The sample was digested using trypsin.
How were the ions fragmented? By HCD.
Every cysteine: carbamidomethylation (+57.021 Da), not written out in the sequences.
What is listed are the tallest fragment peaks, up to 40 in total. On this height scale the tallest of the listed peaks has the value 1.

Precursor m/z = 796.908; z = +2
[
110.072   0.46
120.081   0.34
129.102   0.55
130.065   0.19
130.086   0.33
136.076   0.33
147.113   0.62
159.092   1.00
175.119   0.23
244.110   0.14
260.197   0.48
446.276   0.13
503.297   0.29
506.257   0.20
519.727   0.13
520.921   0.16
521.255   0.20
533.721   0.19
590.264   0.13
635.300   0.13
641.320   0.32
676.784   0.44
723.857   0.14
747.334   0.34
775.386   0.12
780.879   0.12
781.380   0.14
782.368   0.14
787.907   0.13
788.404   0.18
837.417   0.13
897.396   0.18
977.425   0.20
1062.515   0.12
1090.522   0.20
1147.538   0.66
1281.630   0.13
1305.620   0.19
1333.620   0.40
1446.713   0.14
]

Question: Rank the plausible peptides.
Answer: FNRDVDETIGWIK, 0.99

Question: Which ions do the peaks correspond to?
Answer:
m/z 147.113: y(1)
m/z 260.197: y(2)
m/z 446.276: y(3)
m/z 503.297: y(4)
m/z 747.334: b(6)
m/z 977.425: b(8)
m/z 1090.522: b(9)
m/z 1147.538: b(10)
m/z 1333.620: b(11)
m/z 1446.713: b(12)
m/z 723.857: b(12)^2
m/z 129.102: y(1)-18
m/z 130.086: y(1)-17
m/z 244.110: b(2)-18
m/z 1062.515: a(9)
m/z 1305.620: a(11)
m/z 787.907: parent-18^2
m/z 788.404: parent-17^2
m/z 120.081: imm(F)
m/z 159.092: imm(W)

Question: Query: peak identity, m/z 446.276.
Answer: The ion observed at m/z 446.276 is y(3). It represents the last 3 residues (WIK), charge 1+.

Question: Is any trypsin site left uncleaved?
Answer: n = 1; after R3.